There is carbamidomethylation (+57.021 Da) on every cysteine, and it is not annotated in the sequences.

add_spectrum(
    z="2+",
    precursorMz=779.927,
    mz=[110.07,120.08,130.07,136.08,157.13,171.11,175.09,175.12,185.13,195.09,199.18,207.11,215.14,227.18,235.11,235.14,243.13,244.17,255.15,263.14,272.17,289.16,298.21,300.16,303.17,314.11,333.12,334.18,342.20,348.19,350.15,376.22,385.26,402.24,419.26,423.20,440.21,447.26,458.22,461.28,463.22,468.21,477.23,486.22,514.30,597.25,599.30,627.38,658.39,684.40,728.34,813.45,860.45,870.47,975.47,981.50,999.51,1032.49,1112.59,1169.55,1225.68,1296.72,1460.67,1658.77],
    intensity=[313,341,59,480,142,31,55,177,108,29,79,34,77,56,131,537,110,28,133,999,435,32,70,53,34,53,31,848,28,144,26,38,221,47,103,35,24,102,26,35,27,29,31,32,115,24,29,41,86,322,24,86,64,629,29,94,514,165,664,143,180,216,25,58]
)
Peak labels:
  175.12 y1 +R
  272.17 y2 +P
  385.26 y3 +I
  514.30 y4 +E
  627.38 y5 +I
  684.40 y6 +G
  813.45 y7 +E
  870.47 y8 +G
  999.51 y9 +E
  1112.59 y10 +L
  1225.68 y11 +I
  1296.72 y12 +A
  263.14 b2 +VY
  334.18 b3 +A
  447.26 b4 +I
  255.15 y2-NH3
  981.50 y9-H2O
  235.14 a2
  419.26 a4
  157.13 internal AI-CO
  171.11 internal GI
  185.13 internal AI
  199.18 internal IL-CO
  207.11 internal YA-CO
  215.14 internal LE-CO
  227.18 internal IL
  235.11 internal YA
  243.13 internal LE
  298.21 internal AIL
  300.16 internal LEG
  348.19 internal YAI
  461.28 internal YAIL
  136.08 imm Y
Matches:
1. VYAILEGEGIEIPR [99%]
Mods: none | Calculated mass: 1557.8403 Da | Explained intensity: 80% | Bonds covered: 12 of 13 | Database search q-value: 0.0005 | Measured neutral mass: 1557.839 Da

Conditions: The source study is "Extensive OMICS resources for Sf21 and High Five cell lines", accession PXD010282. Species in the dataset: Spodoptera frugiperda and Trichoplusia ni. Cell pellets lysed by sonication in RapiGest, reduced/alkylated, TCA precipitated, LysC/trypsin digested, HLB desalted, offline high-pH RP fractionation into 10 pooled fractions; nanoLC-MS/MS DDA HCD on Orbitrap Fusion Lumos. The sample: strain: Sf21; material: cells; extract: tryptic peptides, high pH reversed-phase prefractionated; method: MaxQuant Andromeda peak list, HCD FTMS. Protein cleavage by trypsin. The software merged each recognised isotope cluster into one peak at charge 1.